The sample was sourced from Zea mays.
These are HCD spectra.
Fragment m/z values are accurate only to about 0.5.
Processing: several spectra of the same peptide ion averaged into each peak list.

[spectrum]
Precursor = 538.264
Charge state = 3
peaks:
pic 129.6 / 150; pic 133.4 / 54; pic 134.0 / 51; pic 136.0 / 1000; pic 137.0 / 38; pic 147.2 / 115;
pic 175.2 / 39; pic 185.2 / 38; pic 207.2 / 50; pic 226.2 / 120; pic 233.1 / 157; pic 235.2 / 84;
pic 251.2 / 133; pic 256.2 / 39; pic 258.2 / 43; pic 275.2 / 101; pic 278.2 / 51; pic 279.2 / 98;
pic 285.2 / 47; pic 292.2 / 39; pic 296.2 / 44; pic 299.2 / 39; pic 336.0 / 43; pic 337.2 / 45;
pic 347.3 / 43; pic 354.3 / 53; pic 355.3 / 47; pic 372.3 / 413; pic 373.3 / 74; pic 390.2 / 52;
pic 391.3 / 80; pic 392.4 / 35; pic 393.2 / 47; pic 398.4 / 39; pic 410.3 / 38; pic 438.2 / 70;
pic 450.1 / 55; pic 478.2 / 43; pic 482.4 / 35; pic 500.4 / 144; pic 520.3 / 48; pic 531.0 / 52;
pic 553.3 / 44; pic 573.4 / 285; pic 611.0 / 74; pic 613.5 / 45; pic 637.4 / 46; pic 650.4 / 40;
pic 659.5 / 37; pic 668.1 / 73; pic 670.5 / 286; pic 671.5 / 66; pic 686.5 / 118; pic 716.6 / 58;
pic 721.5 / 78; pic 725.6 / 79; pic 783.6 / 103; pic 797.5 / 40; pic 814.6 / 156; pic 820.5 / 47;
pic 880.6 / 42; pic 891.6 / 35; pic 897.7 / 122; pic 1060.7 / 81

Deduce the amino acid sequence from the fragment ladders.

Precursor m/z 538.264, charge 3+, neutral mass 1611.770 Da.

Stepping through the y ions from the C-terminus, beginning from water plus a proton (19.018):
y1 147.2: +128.2 = K/Q
y2 275.2: +128.0 = K/Q
y3 372.3: +97.1 = P
y4 500.4: +128.1 = K/Q
y5 613.5: +113.1 = L/I
y6 670.5: +57.0 = G
y7 783.6: +113.1 = L/I
y8 897.7: +114.1 = N
y9 1060.7: +163.0 = Y
Beyond the last y ion, up to the whole peptide (MH+): 552.1 = unidentified residues

b series, N-terminal residue first, counted from a proton (1.007):
b2 279.2: +278.2 = possibly D + Y, or F + M, or M + M(+15.99)
b3 393.2: +114.0 = N
b? 553.3: +160.1 = possibly C + G

Putting the steps together: (278.2 Da)N(160.1 Da)YNLGL(K/Q)P(K/Q)(K/Q). This is not a full sequence. L = Leu or Ile.

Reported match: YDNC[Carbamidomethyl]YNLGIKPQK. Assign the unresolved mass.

278.2 = YD (calculated 278.090)
160.1 = C[Carbamidomethyl] (calculated 160.031)
Whole peptide: calculated 1611.772 Da, measured 1611.770.

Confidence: 99%
Peak annotations:
m/z 136.0: immonium Y
m/z 372.3: y3
m/z 670.5: y6
m/z 500.4: y4
m/z 251.2: a2
m/z 897.7: y8
m/z 147.2: y1
m/z 783.6: y7
m/z 275.2: y2
m/z 279.2: b2
m/z 1060.7: y9
m/z 611.0: y10++
m/z 373.3: y3 13C
m/z 668.1: y11++
m/z 671.5: y6 13C
m/z 531.0: y9++
m/z 393.2: b3
m/z 613.5: y5
m/z 553.3: b4
m/z 336.0: y6++
m/z 258.2: y2-NH3
m/z 880.6: y8-NH3